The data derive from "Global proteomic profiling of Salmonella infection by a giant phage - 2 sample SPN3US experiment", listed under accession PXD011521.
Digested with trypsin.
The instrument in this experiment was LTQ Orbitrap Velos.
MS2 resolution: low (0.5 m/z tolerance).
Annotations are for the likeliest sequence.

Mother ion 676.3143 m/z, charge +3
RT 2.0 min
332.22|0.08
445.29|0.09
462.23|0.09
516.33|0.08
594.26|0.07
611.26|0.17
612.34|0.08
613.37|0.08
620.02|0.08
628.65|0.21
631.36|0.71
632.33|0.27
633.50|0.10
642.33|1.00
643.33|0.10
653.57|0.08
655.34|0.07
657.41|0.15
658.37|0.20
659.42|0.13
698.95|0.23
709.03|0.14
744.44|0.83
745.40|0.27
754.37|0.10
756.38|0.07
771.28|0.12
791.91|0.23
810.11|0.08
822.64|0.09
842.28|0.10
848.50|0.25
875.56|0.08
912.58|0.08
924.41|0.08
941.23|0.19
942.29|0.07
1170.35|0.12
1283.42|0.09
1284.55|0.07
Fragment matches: 332.22 is y3 +QGK, 445.29 is y4 +L, 516.33 is y5 +A, 631.36 is y6 +D, 744.44 is y7 +I, 709.03 is y13 2+, 810.11 is y15 2+ +MA, 875.56 is y16 2+ +M, 611.26 is b5, 771.28 is b6 +C(cam), 842.28 is b7 +A, 1170.35 is b10 +VDN, 1283.42 is b11 +L, 642.33 is b11 2+, 698.95 is b12 2+ +I, 756.38 is b13 2+ +D, 791.91 is b14 2+ +A, 848.50 is b15 2+ +L, 912.58 is b16 2+ +Q, 941.23 is b17 2+ +G, 620.02 is y12-H2O 2+, 594.26 is b5-NH3, 924.41 is b8-NH3, 612.34 is b5 isotope, 632.33 is y6 isotope, 745.40 is y7 isotope, 1284.55 is b11 isotope
Best candidate: YNMMAC(cam)AVDNLIDALQGK
Estimated probability: 0.99
Modifications: carbamidomethylation on C6; Calculated mass: 2025.9322 Da; Intensity explained: 79%; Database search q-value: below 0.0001; Observed mass: 2025.921 Da; Residues the ladder does not order: Y1-N2, M4-A5, V8-N10